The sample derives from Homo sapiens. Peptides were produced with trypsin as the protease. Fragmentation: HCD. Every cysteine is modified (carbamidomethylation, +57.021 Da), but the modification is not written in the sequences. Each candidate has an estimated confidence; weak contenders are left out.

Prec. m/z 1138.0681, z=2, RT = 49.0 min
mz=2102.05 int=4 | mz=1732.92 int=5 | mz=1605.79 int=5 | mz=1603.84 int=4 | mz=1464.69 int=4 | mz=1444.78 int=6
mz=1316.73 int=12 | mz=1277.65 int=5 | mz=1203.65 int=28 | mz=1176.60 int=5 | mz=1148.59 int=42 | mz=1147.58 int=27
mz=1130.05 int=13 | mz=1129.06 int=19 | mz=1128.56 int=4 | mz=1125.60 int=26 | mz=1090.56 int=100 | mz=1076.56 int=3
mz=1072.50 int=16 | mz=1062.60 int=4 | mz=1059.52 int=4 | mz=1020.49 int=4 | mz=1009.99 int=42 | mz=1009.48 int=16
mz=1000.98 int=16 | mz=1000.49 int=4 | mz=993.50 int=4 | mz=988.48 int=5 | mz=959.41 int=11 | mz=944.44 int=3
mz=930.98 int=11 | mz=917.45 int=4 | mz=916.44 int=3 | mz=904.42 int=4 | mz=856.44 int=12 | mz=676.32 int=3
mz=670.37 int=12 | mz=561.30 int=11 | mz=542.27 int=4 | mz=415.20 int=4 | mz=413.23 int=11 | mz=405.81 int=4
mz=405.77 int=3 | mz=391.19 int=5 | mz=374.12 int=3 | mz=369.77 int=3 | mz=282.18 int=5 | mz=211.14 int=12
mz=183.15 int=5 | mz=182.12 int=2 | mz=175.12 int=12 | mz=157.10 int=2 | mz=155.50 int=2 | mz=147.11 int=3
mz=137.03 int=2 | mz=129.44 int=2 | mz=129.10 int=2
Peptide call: LWDEESAQLLPHWKETHR (0.99)
Modifications: none; Molecular formula: C103H151N29O30; Cleavages seen: 12 of 17; Protein: Protein phosphatase Slingshot homolog 3 (SSH3, Q8TE77); Residues: 380-397; Protein's organism: Homo sapiens; Residues the ladder does not order: L1-W2, E4-A7, T16-H17
Annotation: y8 (1090.56), y9 (1203.65), precursor-H2O^2+ (1129.06), b9 (1072.50), y10 (1316.73), y6 (856.44), y1 (175.12), int LP (211.14), y5 (670.37), b8 (959.41), y15^2+ (930.98), y3 (413.23), y11 (1444.78), y16^2+ (988.48), int LP-CO (183.15), y4 (542.27), b3 (415.20), y7 (993.50), int DEE (374.12)